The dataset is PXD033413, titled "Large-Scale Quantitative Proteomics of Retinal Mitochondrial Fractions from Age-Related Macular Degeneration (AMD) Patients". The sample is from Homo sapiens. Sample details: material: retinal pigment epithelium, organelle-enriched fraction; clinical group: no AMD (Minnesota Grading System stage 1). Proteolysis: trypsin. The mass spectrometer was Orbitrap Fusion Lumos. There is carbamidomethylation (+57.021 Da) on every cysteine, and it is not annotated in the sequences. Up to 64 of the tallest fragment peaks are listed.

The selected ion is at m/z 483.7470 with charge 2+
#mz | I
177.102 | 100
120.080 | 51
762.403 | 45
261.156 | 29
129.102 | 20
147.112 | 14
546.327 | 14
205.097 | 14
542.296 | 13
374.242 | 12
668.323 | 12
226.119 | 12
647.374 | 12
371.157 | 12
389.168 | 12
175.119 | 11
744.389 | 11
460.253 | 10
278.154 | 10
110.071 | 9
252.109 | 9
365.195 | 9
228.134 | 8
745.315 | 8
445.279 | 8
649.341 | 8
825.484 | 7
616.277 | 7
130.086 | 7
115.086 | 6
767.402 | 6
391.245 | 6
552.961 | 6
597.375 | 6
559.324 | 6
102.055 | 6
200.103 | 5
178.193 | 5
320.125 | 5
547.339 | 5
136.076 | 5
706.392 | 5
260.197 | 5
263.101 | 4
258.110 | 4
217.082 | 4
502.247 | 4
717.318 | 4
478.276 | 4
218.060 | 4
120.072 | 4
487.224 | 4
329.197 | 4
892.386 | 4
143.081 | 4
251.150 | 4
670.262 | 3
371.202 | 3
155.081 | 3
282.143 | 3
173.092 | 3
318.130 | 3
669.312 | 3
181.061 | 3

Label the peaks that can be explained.
120.080 = F immonium | 129.102 = y1-H2O | 130.086 = y1-NH3 | 147.112 = y1 | 155.081 = internal TA-H2O | 173.092 = internal TA | 177.102 = a2 | 205.097 = b2 | 217.082 = internal DT | 228.134 = internal IN | 261.156 = y2 | 263.101 = internal FD | 318.130 = internal DTT | 320.125 = b3 | 374.242 = y3 | 389.168 = internal DTTA | 445.279 = y4 | 546.327 = y5 | 647.374 = y6 | 744.389 = y7-H2O | 762.403 = y7

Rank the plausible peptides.
GFDTTAINK
Est. probability: 0.99

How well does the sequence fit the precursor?
Calculated m/z 483.7482 implies an error of -2.4 ppm.

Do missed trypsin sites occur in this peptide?
None present.

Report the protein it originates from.
Rho guanine nucleotide exchange factor 7 (ARHGEF7, Q14155), residues 261 to 269.